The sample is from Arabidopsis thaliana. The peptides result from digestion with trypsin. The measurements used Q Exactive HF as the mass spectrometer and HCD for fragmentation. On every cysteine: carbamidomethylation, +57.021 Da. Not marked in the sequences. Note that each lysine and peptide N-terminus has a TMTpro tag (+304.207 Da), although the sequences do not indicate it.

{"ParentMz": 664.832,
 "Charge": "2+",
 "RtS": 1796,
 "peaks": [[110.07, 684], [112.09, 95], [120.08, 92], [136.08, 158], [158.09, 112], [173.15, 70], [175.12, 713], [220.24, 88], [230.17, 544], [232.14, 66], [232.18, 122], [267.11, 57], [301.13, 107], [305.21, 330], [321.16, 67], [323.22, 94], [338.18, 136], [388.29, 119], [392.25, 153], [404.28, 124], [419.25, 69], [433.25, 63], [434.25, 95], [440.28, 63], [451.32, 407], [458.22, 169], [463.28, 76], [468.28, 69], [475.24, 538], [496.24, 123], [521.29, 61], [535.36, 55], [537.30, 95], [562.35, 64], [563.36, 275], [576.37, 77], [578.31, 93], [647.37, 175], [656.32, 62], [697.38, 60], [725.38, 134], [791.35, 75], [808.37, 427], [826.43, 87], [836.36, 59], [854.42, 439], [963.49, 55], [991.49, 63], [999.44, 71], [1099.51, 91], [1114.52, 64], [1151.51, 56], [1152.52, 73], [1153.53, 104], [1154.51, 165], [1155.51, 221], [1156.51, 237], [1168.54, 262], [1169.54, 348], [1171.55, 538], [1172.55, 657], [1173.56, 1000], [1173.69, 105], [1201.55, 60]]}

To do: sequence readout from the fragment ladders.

The precursor is at m/z 664.832, its charge is 2+, and its neutral mass is 1327.649 Da.

Starting from water plus a proton (19.018), the y series reads from the C-terminus:
y1 175.12: +156.10 = R
y2 338.18: +163.06 = Y
y3 475.24: +137.06 = H
y? 808.37: +333.13 = a gap that fits F + W, or M(+15.99) + W (order open)
Spacing between the final y ion and MH+: 520.29 = a gap that fits D + T, or E + S, after taking off the terminal +304.21 (order open)

For the b series, read from the N-terminus and start from a proton (1.007):
b1 392.25: +391.24 = S with the terminal +304.21
b2 521.29: +129.04 = E
b3 578.31: +57.02 = G
b4 725.38: +147.07 = F
b5 854.42: +129.04 = E
Delta (MH+ - H2O - last b): 456.23 = a gap, left open

Answer: the peptide is SEGFEHYR, with calculated mass 1327.648 Da.

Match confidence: firm
Fragment ions: 110.07 imm(H), 112.09 imm(R-NH3), 120.08 imm(F), 136.08 imm(Y), 158.09 y1-NH3, 175.12 y1, 305.21 cleaved tag, 321.16 y2-NH3, 338.18 y2, 392.25 b1, 458.22 y3-NH3, 475.24 y3, 496.24 b6^2, 521.29 b2, 578.31 b3, 656.32 parent-NH3^2, 697.38 a4, 725.38 b4, 791.35 y6-NH3, 808.37 y6, 854.42 b5